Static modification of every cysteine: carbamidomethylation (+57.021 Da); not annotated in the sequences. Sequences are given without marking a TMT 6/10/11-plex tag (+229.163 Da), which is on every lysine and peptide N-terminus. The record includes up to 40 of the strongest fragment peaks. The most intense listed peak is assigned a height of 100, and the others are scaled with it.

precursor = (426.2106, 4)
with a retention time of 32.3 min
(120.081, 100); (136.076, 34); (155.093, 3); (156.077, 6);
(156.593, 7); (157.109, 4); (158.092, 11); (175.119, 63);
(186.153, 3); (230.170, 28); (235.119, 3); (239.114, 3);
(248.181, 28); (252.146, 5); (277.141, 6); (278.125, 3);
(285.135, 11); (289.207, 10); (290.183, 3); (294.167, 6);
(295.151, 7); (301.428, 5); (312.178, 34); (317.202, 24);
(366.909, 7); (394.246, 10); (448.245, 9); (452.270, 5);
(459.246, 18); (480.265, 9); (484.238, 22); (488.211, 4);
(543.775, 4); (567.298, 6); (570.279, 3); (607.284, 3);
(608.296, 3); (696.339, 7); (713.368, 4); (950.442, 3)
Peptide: SYSERDFEFHR
Certainty: very high, 99%
Mods: only the fixed ones
Chemical formula: C73[13C]4H109N20[15N]O23
Bond coverage: 8 of 10
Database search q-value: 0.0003
From protein: Anion exchange protein 3 (Slc4a3, P16283)
Position in protein: 65-75
Organism: Mus musculus
Observed mass: 1700.813 Da
Ions assigned:
| m/z | ion |
|---|---|
| 175.119 | y1 |
| 312.178 | y2 |
| 156.593 | y2^2 |
| 459.246 | y3 |
| 317.202 | b1 |
| 480.265 | b2 |
| 567.298 | b3 |
| 696.339 | b4 |
| 484.238 | b6^2 |
| 157.109 | y1-18 |
| 158.092 | y1-17 |
| 294.167 | y2-18 |
| 295.151 | y2-17 |
| 570.279 | y4-18 |
| 950.442 | b6-17 |
| 289.207 | a1 |
| 452.270 | a2 |
| 285.135 | int FH |
| 488.211 | int SERD |
| 120.081 | F immonium |
| 136.076 | Y immonium |
| 230.170 | whole tag |

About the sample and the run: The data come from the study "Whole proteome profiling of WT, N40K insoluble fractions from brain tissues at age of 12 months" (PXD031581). The material is from Mus musculus. Sample details: run type: fraction series; material: hippocampus; time: 12 months of age; extract: RIPA-insoluble fraction (8 M urea, 2% SDS); tmt mix: wild type and N40K transgenic; fraction: 32. The enzyme used for digestion was trypsin. The instrument was Q Exactive HF, and the fragmentation method was HCD.